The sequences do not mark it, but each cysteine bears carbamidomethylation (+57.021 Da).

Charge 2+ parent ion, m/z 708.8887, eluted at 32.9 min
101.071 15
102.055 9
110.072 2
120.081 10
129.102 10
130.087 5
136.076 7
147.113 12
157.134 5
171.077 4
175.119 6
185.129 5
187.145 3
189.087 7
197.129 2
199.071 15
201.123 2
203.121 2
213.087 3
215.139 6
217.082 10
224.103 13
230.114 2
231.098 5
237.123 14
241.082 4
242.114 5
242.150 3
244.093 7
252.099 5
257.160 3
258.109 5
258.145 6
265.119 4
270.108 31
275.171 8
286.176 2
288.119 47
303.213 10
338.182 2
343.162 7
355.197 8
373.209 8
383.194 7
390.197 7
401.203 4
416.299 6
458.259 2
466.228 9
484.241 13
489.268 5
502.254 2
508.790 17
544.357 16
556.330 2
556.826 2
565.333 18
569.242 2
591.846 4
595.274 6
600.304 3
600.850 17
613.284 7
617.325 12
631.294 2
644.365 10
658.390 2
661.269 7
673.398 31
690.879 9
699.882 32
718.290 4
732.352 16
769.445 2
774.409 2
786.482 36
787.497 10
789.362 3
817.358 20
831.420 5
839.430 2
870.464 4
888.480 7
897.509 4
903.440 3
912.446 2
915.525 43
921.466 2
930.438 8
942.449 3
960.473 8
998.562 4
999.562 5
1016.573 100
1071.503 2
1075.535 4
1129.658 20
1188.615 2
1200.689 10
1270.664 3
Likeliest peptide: ESALTELEQLRK
Certainty: 0.99
Mods: none
Mass error: +0.6 ppm
Explained intensity: 68%
Protein: Nucleoprotein TPR (TPR, P12270)
Residues: 584-595
Taxon: Homo sapiens
Neutral mass: 1415.763 Da
Assigned peaks: 147.113 = y1; 303.213 = y2; 416.299 = y3; 544.357 = y4; 673.398 = y5; 786.482 = y6; 915.525 = y7; 1016.573 = y8; 508.790 = y8 2+; 1129.658 = y9; 565.333 = y9 2+; 1200.689 = y10; 600.850 = y10 2+; 644.365 = y11 2+; 217.082 = b2; 288.119 = b3; 401.203 = b4; 502.254 = b5; 631.294 = b6; 1270.664 = b11; 129.102 = y1-H2O; 130.087 = y1-NH3; 897.509 = y7-H2O; 998.562 = y8-H2O; 556.330 = y9-H2O 2+; 591.846 = y10-H2O 2+; 199.071 = b2-H2O; 270.108 = b3-H2O; 383.194 = b4-H2O; 484.241 = b5-H2O; 613.284 = b6-H2O; 102.055 = a1; 189.087 = a2; 373.209 = a4; 699.882 = prec-H2O 2+; 157.134 = int. AL-CO; 185.129 = int. AL; 187.145 = int. LT-CO; 197.129 = int. LT-H2O; 213.087 = int. TE-H2O; 215.139 = int. LT; 230.114 = int. EQ-CO; 231.098 = int. TE; 242.150 = int. QL; 258.109 = int. EQ; 286.176 = int. ALT; 101.071 = imm(Q); 999.562 = y8-H2O isotope

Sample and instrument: organism=Homo sapiens. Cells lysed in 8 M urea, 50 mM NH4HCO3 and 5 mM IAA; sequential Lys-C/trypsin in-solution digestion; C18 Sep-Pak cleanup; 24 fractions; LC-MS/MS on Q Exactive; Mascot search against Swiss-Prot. Note that fragmentation was by HCD.